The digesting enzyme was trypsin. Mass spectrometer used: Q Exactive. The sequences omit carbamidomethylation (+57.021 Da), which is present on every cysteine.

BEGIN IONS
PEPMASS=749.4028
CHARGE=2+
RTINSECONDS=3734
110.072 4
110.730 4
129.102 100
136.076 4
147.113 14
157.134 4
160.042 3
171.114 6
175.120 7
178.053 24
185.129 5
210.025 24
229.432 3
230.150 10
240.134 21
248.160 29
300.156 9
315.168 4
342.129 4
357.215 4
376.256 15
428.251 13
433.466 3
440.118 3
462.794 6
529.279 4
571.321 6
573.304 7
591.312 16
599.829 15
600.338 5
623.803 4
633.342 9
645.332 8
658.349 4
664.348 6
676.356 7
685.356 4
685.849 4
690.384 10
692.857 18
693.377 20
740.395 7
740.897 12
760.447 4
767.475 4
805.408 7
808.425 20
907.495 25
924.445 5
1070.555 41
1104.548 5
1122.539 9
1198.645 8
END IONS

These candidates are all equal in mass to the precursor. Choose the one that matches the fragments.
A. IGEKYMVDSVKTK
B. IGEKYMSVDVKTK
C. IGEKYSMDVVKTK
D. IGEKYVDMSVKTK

Pick D, IGEKYVDMSVKTK.

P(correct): 99%
Fragment matches: 129.10 y1-H2O | 136.08 imm Y | 147.11 y1 | 171.11 b2 | 230.15 y2-H2O | 248.16 y2 | 300.16 b3 | 315.17 int. GEK | 376.26 y3 | 428.25 b4 | 573.30 b5-H2O | 591.31 b5 | 599.83 y10^2+ | 664.35 y11^2+ | 676.36 b12^2+ | 690.38 b6 | 692.86 y12^2+ | 740.40 precursor-H2O^2+ | 740.90 precursor-NH3^2+ | 805.41 b7 | 808.43 y7 | 907.50 y8 | 1070.56 y9 | 1104.55 b10-H2O | 1122.54 b10 | 1198.65 y10